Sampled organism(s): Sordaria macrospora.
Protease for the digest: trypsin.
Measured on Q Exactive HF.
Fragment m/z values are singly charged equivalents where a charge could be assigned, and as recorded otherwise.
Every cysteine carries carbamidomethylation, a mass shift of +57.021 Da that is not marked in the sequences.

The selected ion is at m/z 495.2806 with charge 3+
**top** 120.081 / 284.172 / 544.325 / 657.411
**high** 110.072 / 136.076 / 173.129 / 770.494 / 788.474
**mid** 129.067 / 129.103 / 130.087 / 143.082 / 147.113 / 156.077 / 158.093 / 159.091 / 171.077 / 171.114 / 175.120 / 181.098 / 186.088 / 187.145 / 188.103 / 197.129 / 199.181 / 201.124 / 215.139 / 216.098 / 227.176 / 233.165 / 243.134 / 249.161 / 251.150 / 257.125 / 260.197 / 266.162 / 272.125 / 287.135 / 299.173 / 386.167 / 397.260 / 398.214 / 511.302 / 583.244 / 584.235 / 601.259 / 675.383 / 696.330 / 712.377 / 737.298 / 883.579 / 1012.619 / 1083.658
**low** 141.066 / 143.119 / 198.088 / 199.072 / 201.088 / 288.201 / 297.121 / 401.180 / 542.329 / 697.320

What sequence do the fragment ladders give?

The precursor's neutral mass is 1482.820 Da, given m/z 495.2806 and charge 3+.

y ions: C-terminus first, starting mass water plus a proton (19.018):
y1 147.113: +128.095 = K
y2 284.172: +137.059 = H
y3 397.260: +113.088 = L/I
y4 544.325: +147.065 = F
y5 657.411: +113.086 = L/I
y6 770.494: +113.083 = L/I
y7 883.579: +113.085 = L/I
y8 1012.619: +129.040 = E
y9 1083.658: +71.039 = A
From the last y ion up to MH+: 400.17 = an unresolved gap

b ladder (N-terminus first), start = proton (1.007):
b2 216.098: +215.091 = tentatively N + T, or Q + S, order unknown
b4 401.180: +185.082 = tentatively A + N, or G + Q, order unknown
b6 601.259: +200.079 = tentatively A + E, order unknown

So far the sequence reads (215.091 Da)(185.082 Da)AELLLFLHK, with masses in place of the unread parts. Leu and Ile weigh the same, so both are written L.

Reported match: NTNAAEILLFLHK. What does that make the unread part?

215.091: NT, 215.091 by calculation
185.082: NA, 185.080 by calculation
Whole peptide: calculated 1482.819 Da, measured 1482.820.

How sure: very high
Annotated peaks:
| m/z | ion |
|---|---|
| 657.41 | y5 |
| 120.08 | immonium F |
| 544.33 | y4 |
| 284.17 | y2 |
| 770.49 | y6 |
| 110.07 | immonium H |
| 266.16 | y2-H2O |
| 199.18 | internal IL-CO |
| 216.10 | b2 |
| 143.08 | internal AA |
| 397.26 | y3 |
| 883.58 | y7 |
| 147.11 | y1 |
| 188.10 | a2 |
| 227.18 | internal IL |
| 215.14 | internal EI-CO |
| 129.10 | y1-H2O |
| 251.15 | internal LH |
| 583.24 | b6-H2O |
| 186.09 | internal NA |
| 158.09 | internal NA-CO |
| 1012.62 | y8 |
| 601.26 | b6 |
| 1083.66 | y9 |
| 257.13 | internal NAA |
| 243.13 | internal EI |
| 584.24 | b6-NH3 |
| 696.33 | b7-H2O |
| 386.17 | internal NAAE |
| 130.09 | y1-NH3 |
| 511.30 | internal LFLH |
| 287.14 | internal TNA |
| 272.13 | internal AAE |
| 201.09 | internal AE |
| 401.18 | b4 |
| 697.32 | b7-NH3 |
| 542.33 | y9²⁺ |
| 198.09 | b2-H2O |
| 199.07 | b2-NH3 |